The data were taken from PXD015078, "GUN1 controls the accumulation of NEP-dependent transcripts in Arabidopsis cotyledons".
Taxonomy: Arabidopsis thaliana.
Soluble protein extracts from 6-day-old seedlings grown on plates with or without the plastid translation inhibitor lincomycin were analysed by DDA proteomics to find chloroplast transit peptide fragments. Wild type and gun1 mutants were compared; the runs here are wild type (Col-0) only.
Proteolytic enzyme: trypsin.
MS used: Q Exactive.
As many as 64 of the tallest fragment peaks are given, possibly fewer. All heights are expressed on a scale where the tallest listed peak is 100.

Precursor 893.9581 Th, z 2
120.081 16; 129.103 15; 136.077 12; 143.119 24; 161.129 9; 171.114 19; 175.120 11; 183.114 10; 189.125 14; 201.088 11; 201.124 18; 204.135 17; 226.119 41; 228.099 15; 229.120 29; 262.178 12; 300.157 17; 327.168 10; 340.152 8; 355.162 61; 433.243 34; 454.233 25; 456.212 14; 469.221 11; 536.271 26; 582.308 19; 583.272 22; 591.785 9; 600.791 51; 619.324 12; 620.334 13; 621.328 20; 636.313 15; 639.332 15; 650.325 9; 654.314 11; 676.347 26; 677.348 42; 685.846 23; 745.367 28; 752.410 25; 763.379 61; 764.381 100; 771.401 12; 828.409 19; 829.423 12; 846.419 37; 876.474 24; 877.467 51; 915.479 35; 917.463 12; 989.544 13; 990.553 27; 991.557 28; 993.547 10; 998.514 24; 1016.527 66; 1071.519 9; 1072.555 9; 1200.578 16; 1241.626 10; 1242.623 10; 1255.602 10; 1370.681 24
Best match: VAPAYHLYTPQEVEAV (confidence 99%)
Modified residues: none; Calculated monoisotopic mass: 1785.8938 Da; Precursor mass error: +4.4 ppm; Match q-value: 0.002; Measured neutral mass: 1785.902 Da; Order taken from the database: V1-A2, P3-H6, P10-Q11, V13-E14, A15-V16
Fragment ions:
  136.077 immonium Y
  143.119 a2+
  171.114 b2+
  189.125 y2+
  300.157 y3-H2O+
  327.168 internal TPQ
  355.162 internal PQE
  454.233 internal PQEV
  456.212 internal TPQE
  469.221 internal PAYH
  582.308 internal PAYHL
  621.328 b11++
  639.332 b6+
  654.314 internal PQEVEA
  685.846 b12++
  745.367 internal PAYHLY
  752.410 b7+
  771.401 y7+
  915.479 b8+
  998.514 b9-H2O+
  1016.527 b9+
  1241.626 b11+
  1242.623 b11+ iso1
  1370.681 b12+